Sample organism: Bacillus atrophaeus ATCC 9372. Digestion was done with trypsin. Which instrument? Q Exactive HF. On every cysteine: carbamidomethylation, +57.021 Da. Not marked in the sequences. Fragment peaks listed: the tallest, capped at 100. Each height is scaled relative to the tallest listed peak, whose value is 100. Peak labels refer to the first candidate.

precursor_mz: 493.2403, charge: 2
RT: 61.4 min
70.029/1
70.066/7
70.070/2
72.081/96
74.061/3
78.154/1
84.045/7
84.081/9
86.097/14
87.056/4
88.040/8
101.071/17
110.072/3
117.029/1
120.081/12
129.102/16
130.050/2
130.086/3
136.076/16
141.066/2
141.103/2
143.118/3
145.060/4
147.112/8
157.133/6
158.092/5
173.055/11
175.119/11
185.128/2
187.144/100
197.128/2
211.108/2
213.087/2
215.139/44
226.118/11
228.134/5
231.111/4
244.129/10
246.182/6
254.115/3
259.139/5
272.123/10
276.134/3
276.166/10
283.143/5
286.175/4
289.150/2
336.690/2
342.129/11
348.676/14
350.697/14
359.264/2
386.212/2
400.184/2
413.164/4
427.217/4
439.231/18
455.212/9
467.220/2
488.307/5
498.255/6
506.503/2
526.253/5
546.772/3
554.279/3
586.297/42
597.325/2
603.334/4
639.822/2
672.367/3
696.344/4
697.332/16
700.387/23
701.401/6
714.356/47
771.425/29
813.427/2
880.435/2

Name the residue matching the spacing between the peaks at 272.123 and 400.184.
Difference 128.061, in line with glutamine (Q) (residue mass 128.059).

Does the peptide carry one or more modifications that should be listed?
No.

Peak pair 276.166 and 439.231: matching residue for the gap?
The separation is 163.065, consistent with tyrosine (Y) at residue mass 163.063.

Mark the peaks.
72.081	Imm-V
74.061	Imm-T
84.045	Imm-Q-17
88.040	a(1)
101.071	Imm-Q
120.081	Imm-F
136.076	Imm-Y
145.060	a(2)
158.092	y(1)-17
173.055	b(2)
175.119	y(1)
228.134	internal-VQ
244.129	a(3)
254.115	b(3)-18
259.139	y(2)-17
272.123	b(3)
276.134	internal-QF
276.166	y(2)
348.676	y(5)-18^2
400.184	b(4)
427.217	y(7)-17^2
439.231	y(3)
586.297	y(4)
696.344	y(5)-18
697.332	y(5)-17
714.356	y(5)
813.427	y(6)

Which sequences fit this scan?
DGVQFYTR [0.99]
Likely also present: TLAPDEIVK, charge 2, m/z 493.28; its peaks: y(1) 147.112, b(2) 215.139, y(2) 246.182, b(3) 286.175, y(3) 359.264, y(4) 488.307, b(5) 498.255, y(5) 603.334, y(6) 700.387, y(7) 771.425